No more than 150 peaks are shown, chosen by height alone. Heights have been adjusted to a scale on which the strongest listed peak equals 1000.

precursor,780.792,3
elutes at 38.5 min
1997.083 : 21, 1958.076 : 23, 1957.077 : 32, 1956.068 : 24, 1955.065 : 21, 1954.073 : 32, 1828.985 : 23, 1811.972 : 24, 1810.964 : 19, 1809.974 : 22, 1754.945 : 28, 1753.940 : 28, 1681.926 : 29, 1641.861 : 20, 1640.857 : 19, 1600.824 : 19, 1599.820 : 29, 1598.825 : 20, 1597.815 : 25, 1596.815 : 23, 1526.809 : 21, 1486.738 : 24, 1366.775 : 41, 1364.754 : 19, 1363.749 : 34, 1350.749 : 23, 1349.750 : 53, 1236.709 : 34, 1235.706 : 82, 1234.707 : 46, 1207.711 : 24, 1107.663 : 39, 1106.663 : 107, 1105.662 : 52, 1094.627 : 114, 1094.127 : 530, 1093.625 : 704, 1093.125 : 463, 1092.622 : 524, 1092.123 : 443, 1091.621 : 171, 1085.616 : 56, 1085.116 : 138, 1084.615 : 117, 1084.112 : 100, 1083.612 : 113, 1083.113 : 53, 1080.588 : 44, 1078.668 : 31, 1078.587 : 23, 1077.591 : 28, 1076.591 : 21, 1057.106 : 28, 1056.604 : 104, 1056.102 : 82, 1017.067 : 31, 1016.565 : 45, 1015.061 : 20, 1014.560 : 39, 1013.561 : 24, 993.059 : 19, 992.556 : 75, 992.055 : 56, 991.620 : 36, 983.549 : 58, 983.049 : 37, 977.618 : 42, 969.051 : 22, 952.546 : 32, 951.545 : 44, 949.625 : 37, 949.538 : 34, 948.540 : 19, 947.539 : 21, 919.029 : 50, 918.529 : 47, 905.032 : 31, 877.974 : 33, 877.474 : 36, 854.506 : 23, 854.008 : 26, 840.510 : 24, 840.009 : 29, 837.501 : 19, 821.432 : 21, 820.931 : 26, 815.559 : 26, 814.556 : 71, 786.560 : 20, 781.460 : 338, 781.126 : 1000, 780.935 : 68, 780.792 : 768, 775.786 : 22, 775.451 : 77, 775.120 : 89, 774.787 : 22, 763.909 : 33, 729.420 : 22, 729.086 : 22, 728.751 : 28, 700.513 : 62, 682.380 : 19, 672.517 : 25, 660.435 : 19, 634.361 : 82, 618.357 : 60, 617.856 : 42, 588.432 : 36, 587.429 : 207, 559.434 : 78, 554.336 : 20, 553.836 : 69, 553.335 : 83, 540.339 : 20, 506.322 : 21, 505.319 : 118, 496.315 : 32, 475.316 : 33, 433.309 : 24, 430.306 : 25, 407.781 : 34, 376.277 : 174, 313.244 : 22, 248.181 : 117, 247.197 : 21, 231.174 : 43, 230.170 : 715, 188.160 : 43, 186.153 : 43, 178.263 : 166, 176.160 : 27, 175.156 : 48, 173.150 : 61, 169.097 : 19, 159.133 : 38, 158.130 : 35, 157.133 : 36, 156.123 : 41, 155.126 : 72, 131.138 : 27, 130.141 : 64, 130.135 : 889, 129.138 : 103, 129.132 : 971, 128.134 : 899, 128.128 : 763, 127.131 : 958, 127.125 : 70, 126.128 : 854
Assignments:
- 126.128: reporter ion
- 127.125: reporter ion
- 127.131: reporter ion
- 128.128: reporter ion
- 128.134: reporter ion
- 129.132: reporter ion
- 129.138: reporter ion
- 130.135: reporter ion
- 130.141: reporter ion
- 131.138: reporter ion
- 230.170: tag ion
- 231.174: tag ion+i
- 376.277: y(1)
- 407.781: b(3)(2+)
- 496.315: y(4)(2+)
- 505.319: y(2)
- 506.322: y(2)+i
- 553.335: y(5)(2+)
- 553.836: y(5)(2+)+i
- 554.336: y(5)(2+)+2i
- 559.434: a(1)
- 587.429: b(1)
- 588.432: b(1)+i
- 617.856: y(6)(2+)
- 618.357: b(6)(2+)
- 634.361: y(3)
- 672.517: a(2)
- 682.380: y(7)(2+)
- 700.513: b(2)
- 763.909: y(8)(2+)
- 774.787: precursor-18(3+)
- 775.120: precursor-17(3+)
- 775.451: precursor-17(3+)+i
- 775.786: precursor-17(3+)+2i
- 780.792: precursor(3+)
- 781.126: precursor(3+)+i
- 781.460: precursor(3+)+2i
- 786.560: a(3)
- 814.556: b(3)
- 815.559: b(3)+i
- 820.931: y(9)(2+)
- 821.432: y(9)(2+)+i
- 854.008: b(8)(2+)
- 854.506: b(8)(2+)+i
- 877.474: y(10)(2+)
- 877.974: y(10)(2+)+i
- 918.529: b(9)(2+)
- 919.029: b(9)(2+)+i
- 949.625: a(4)
- 977.618: b(4)
- 983.049: b(10)(2+)
- 983.549: b(10)(2+)+i
- 991.620: y(4)
- 1078.668: a(5)
- 1105.662: y(5)
- 1106.663: b(5)
- 1107.663: b(5)+i
- 1207.711: a(6)
- 1234.707: y(6)
- 1235.706: b(6)
- 1236.709: b(6)+i
- 1349.750: b(7)
- 1350.749: b(7)+i
- 1363.749: y(7)
- 1364.754: y(7)+i
- 1526.809: y(8)
- 1640.857: y(9)
- 1641.861: y(9)+i
- 1753.940: y(10)
- 1754.945: y(10)+i
Potential peptides:
1) (tmt)-K(tmt)LNYEENK(tmt)EEK(tmt) - 99%
PTMs: a TMT 6/10/11-plex tag on the N-terminus, a TMT 6/10/11-plex tag on K1, a TMT 6/10/11-plex tag on K8 and a TMT 6/10/11-plex tag on K11 | Molecular formula: C93[13C]16H178N20[15N]4O31 | Calculated mass: 2339.3508 Da | Bond coverage: 10 of 10

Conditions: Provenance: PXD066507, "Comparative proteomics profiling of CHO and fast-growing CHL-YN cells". The sample comes from Cricetulus griseus. Sample conditions: tmt channels: CHO-K1-IgG cells, CHL-YN-IgG cells, lung tissue (triplicates); fraction: 12. The protein sample was treated with trypsin for digestion. Acquisition: HCD on Orbitrap Fusion Lumos.